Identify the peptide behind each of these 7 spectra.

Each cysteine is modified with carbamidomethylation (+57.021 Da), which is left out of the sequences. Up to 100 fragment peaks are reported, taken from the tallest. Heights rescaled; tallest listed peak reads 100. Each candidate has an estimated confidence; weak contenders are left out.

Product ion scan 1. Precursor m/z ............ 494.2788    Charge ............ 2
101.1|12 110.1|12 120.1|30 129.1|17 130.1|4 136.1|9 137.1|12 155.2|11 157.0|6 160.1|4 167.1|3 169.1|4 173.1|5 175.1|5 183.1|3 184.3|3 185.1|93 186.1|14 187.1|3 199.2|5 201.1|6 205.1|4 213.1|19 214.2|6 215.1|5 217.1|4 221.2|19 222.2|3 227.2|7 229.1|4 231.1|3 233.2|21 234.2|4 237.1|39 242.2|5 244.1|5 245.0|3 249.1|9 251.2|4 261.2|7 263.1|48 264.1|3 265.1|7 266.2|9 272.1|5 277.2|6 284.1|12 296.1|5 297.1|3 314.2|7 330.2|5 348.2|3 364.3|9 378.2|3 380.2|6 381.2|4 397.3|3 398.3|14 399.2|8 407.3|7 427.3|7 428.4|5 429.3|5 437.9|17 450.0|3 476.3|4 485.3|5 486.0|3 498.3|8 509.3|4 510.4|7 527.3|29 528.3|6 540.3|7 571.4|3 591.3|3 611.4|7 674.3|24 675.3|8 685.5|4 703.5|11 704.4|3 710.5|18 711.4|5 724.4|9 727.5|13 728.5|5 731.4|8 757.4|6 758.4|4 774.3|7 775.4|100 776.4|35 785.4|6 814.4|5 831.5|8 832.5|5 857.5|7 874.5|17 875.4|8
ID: LVTFENVR(+10.01)
Match confidence: 99%
Ion assignments: 120.1 [immonium F]; 167.1 [y1-H2O]; 185.1 [y1 or a2]; 213.1 [b2]; 266.2 [y2-H2O]; 284.1 [y2]; 296.1 [b3-H2O]; 314.2 [b3]; 398.3 [y3]; 437.9 [y7(2+)]; 509.3 [y4-H2O]; 527.3 [y4]; 528.3 [y4+i]; 674.3 [y5]; 675.3 [y5+i]; 757.4 [y6-H2O]; 775.4 [y6]; 776.4 [y6+i]; 857.5 [y7-NH3]; 874.5 [y7]; 875.4 [y7+i]

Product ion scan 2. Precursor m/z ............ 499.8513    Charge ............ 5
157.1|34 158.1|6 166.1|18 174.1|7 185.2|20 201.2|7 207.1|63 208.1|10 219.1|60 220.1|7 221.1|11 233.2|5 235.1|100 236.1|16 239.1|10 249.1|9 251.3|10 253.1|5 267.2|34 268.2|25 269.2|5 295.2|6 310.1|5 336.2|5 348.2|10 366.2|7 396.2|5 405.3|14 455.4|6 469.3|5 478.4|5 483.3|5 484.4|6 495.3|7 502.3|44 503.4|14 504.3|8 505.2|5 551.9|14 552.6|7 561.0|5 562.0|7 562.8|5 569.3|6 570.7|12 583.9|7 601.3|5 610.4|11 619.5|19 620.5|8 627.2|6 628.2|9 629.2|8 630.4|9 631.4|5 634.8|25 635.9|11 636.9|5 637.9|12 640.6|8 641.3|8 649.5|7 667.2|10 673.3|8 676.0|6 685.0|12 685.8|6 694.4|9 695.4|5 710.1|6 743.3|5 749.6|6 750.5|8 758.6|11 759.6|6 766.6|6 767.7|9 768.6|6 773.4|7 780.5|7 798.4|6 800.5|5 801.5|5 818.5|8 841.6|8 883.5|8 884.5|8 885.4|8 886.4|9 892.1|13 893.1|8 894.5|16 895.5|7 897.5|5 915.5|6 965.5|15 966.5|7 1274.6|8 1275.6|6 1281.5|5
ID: LAYMPHTFFIGDHANMFPHLK(+8.01)
Match confidence: 99%
Ion assignments: 157.1 [a2]; 185.2 [b2]; 251.3 [y2-NH3]; 268.2 [y2]; 348.2 [b3]; 405.3 [y3]; 483.3 [y8(2+)]; 484.4 [y4-H2O]; 502.3 [y4]; 503.4 [y4+i]; 551.9 [y9(2+)]; 637.9 [y11(2+)]; 649.5 [y5]; 673.3 [y17(3+)]; 694.4 [y12(2+)]; 767.7 [y13(2+)]; 780.5 [y6]; 841.6 [y14(2+)]; 892.1 [y15(2+)]; 894.5 [y7]; 895.5 [y7+i]; 965.5 [y8]; 966.5 [y8+i]; 1274.6 [y11]; 1275.6 [y11+i]

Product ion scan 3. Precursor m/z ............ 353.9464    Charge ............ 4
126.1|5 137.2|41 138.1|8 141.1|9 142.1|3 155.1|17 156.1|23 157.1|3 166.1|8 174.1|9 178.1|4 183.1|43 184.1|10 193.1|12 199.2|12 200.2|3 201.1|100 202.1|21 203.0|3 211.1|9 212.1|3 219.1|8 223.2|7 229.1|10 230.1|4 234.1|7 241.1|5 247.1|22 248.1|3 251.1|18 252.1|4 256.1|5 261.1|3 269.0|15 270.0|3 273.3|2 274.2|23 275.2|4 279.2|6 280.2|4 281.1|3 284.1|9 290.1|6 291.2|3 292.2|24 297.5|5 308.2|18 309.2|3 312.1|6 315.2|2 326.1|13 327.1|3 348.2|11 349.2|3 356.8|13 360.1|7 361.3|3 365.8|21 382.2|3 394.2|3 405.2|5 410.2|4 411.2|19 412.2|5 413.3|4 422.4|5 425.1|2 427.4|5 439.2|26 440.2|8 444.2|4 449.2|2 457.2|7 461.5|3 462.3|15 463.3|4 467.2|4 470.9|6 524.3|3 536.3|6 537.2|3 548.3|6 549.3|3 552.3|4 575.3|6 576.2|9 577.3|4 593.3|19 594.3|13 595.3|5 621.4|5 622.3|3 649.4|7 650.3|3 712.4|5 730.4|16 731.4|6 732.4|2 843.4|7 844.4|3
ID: MDLLPLHMGLHK(+8.01)
Match confidence: 98%
Ion assignments: 137.2 [y1-H2O]; 155.1 [y1]; 219.1 [a2]; 229.1 [b2-H2O]; 247.1 [b2]; 274.2 [y2-H2O]; 292.2 [y2]; 360.1 [b3]; 365.8 [y6(2+)]; 405.2 [y3]; 462.3 [y4]; 463.3 [y4+i]; 593.3 [y5]; 730.4 [y6]; 731.4 [y6+i]; 843.4 [y7]; 844.4 [y7+i]

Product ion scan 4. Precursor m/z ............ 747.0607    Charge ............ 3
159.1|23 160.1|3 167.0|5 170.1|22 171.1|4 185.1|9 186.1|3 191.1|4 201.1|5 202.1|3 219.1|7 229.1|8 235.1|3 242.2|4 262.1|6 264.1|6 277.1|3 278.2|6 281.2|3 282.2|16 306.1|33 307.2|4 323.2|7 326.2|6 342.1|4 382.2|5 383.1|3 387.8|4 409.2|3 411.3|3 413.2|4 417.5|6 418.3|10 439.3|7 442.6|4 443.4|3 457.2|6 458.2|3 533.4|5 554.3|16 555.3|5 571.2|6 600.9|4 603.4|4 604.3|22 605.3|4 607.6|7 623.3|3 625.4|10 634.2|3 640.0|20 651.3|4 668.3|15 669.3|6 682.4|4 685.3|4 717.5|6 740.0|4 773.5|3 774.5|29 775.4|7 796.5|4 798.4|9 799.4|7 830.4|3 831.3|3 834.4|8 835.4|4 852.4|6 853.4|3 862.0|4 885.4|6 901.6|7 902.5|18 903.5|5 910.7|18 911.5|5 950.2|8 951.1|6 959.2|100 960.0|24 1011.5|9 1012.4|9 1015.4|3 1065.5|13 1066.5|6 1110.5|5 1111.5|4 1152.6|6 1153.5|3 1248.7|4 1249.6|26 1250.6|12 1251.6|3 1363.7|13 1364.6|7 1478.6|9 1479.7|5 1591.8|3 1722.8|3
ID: WK(+8.01)PPMIDNPSYQGIWK(+8.01)PR(+10.01)
Match confidence: 99%
Ion assignments: 159.1 [immonium W]; 167.0 [y1-H2O]; 185.1 [y1]; 264.1 [y2-H2O]; 282.2 [y2]; 306.1 [b2-NH3]; 323.2 [b2]; 418.3 [y3]; 604.3 [y4]; 605.3 [y4+i]; 625.4 [y10(2+)]; 640.0 [y16(3+)]; 682.4 [y11(2+)]; 717.5 [y5]; 740.0 [y12(2+)]; 774.5 [y6]; 775.4 [y6+i]; 796.5 [y13(2+)]; 862.0 [y14(2+)]; 885.4 [y7-NH3]; 902.5 [y7]; 903.5 [y7+i]; 910.7 [y15(2+)]; 959.2 [y16(2+)]; 1065.5 [y8]; 1066.5 [y8+i]; 1152.6 [y9]; 1153.5 [y9+i]; 1249.6 [y10]; 1250.6 [y10+i]; 1363.7 [y11]; 1364.6 [y11+i]; 1478.6 [y12]; 1479.7 [y12+i]; 1591.8 [y13]; 1722.8 [y14]

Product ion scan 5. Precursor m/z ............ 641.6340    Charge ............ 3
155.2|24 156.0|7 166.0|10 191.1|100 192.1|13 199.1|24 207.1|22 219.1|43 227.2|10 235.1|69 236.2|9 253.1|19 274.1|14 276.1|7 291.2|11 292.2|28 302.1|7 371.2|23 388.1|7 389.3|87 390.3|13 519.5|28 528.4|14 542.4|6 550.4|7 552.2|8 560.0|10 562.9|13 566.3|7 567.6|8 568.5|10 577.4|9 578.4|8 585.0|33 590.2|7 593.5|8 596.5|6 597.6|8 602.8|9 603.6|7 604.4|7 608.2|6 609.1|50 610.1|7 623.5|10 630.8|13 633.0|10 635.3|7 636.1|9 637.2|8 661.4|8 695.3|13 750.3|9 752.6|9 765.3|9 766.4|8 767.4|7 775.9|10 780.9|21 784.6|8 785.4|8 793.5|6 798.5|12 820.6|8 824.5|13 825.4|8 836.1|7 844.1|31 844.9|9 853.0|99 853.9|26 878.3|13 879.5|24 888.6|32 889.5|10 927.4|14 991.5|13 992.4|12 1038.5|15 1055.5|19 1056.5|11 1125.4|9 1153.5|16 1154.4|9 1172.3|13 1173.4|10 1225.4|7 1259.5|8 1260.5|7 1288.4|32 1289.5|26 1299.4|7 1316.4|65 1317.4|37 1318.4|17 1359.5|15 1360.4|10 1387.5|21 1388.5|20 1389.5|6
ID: FAGSGNEENR(+10.01)NNAYPHK(+8.01)
Match confidence: 99%
Ion assignments: 155.2 [y1]; 191.1 [a2]; 219.1 [b2]; 274.1 [y2-H2O]; 276.1 [b3]; 292.2 [y2]; 371.2 [y3-H2O]; 389.3 [y3]; 390.3 [y3+i]; 552.2 [y4]; 566.3 [y9(2+)]; 585.0 [b11-H2O(2+)]; 623.5 [y5]; 630.8 [y10(2+)]; 635.3 [a7]; 695.3 [y11(2+)]; 752.6 [y12(2+)]; 780.9 [y13(2+)]; 824.5 [y14(2+)]; 844.1 [y15-H2O(2+)]; 853.0 [y15(2+)]; 888.6 [y16(2+)]

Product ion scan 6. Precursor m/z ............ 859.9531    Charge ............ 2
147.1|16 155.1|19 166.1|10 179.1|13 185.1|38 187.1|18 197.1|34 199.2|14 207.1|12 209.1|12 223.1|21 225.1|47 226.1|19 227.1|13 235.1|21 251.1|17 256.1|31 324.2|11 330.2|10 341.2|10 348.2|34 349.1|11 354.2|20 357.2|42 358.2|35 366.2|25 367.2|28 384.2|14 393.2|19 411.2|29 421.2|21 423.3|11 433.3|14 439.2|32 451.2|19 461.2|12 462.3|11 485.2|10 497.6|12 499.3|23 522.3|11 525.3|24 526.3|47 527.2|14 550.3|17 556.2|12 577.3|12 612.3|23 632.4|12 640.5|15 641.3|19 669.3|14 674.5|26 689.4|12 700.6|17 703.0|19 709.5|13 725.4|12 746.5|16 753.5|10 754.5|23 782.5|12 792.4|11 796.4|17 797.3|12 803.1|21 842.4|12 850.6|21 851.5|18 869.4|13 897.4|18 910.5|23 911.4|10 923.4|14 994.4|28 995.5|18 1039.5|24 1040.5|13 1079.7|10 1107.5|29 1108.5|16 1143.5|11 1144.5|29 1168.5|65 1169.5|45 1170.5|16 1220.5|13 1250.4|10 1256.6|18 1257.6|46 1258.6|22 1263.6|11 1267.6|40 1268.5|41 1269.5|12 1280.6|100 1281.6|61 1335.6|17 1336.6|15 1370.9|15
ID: TLSHPQQMALLDQTK(+8.01)
Match confidence: 99%
Ion assignments: 155.1 [y1]; 187.1 [a2]; 197.1 [b2-H2O]; 256.1 [y2]; 366.2 [y3-H2O]; 367.2 [y3-NH3]; 384.2 [y3]; 411.2 [a4]; 421.2 [b4-H2O]; 439.2 [b4]; 499.3 [y4]; 612.3 [y5]; 709.5 [y12(2+)]; 725.4 [y6]; 792.4 [b7]; 796.4 [y7]; 910.5 [y8-NH3]; 911.4 [y8-NH3+i]; 923.4 [b8]; 994.4 [b9]; 995.5 [b9+i]; 1107.5 [b10]; 1108.5 [b10+i]; 1220.5 [b11]; 1263.6 [y11-NH3]; 1280.6 [y11]; 1281.6 [y11+i]; 1335.6 [b12]; 1336.6 [b12+i]

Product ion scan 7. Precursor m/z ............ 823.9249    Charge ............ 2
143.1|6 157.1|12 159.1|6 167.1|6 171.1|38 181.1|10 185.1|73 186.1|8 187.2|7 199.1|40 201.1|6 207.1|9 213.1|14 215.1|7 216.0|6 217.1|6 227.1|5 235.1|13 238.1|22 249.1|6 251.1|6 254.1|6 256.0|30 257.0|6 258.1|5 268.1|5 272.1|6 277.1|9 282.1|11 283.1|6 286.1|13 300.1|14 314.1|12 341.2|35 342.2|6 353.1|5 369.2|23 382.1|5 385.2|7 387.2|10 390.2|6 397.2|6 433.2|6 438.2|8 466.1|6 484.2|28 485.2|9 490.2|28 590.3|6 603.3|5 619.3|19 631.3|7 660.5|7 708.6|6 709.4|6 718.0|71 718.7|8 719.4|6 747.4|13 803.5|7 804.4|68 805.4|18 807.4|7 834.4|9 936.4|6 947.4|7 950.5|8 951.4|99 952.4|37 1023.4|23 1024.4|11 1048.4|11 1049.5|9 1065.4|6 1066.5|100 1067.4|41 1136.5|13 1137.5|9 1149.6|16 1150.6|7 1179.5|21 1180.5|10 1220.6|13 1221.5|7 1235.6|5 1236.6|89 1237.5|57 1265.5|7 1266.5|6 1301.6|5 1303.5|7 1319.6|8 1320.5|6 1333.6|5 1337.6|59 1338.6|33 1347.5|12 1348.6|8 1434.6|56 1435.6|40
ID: LVPTGLDFGQEGFTR(+10.01)
Match confidence: 99%
Ion assignments: 167.1 [y1-H2O]; 185.1 [y1 or a2]; 213.1 [b2]; 268.1 [y2-H2O]; 282.1 [a3]; 286.1 [y2]; 433.2 [y3]; 490.2 [y4]; 590.3 [y10(2+)]; 619.3 [y5]; 718.0 [y13(2+)]; 747.4 [y6]; 804.4 [y7]; 805.4 [y7+i]; 951.4 [y8]; 952.4 [y8+i]; 1048.4 [y9-H2O]; 1066.5 [y9]; 1067.4 [y9+i]; 1179.5 [y10]; 1180.5 [y10+i]; 1236.6 [y11]; 1237.5 [y11+i]; 1319.6 [y12-H2O]; 1333.6 [a13]; 1337.6 [y12]; 1338.6 [y12+i]; 1434.6 [y13]; 1435.6 [y13+i]

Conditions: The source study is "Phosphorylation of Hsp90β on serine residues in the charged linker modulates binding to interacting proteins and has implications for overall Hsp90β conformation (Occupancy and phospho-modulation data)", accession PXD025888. The sample derives from Homo sapiens. Instrument for these spectra: Orbitrap Fusion. Fragments were measured at unit resolution, so match them within 0.5 m/z.